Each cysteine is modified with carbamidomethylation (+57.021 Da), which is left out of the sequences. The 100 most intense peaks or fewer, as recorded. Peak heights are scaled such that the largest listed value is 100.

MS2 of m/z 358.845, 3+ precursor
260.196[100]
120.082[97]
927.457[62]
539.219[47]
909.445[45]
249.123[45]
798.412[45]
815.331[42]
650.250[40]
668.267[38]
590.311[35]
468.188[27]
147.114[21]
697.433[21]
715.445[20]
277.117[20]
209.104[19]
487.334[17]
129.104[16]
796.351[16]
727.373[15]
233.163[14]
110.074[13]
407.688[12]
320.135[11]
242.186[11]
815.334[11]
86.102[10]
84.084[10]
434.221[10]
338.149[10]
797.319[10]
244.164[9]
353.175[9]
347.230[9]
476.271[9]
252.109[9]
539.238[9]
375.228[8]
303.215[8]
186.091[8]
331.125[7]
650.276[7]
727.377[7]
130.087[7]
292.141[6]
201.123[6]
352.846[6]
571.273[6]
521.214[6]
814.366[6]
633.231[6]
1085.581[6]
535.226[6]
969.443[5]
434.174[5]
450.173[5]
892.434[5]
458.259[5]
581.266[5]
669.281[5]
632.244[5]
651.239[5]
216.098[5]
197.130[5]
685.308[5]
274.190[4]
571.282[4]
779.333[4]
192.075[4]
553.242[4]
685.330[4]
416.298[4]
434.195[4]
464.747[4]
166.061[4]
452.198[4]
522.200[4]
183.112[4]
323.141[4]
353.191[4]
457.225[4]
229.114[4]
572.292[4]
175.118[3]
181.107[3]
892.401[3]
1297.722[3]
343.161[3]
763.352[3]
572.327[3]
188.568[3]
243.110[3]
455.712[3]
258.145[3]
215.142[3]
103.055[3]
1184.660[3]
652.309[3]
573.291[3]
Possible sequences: {"FEAHNTDLK": "99%"}
Formula: C47H71N13O16
Calculated monoisotopic mass: 1073.5142 Da
Intensity explained: 52%
Bond coverage: 8 of 8
Observed mass: 1073.513 Da
Explained peaks:
110.074  imm(H)
120.082  imm(F)
130.087  y1-NH3
147.114  y1
181.107  int. AH-CO
209.104  int. AH
216.098  int. NT
242.186  y2-H2O
243.110  b4(2+)
249.123  a2
252.109  int. HN
260.196  y2
277.117  b2
331.125  int. NTD
352.846  precursor-H2O(3+)
353.175  precursor-NH3(3+)
375.228  y3
455.712  b8-H2O(2+)
458.259  y4-H2O
476.271  y4
590.311  y5
727.373  y6
797.319  b7-H2O
798.412  y7
815.331  b7
909.445  y8-H2O
927.457  y8

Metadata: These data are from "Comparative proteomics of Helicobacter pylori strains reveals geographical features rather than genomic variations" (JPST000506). Conditions of this sample: organism: Helicobacter pylori. The protease here was trypsin.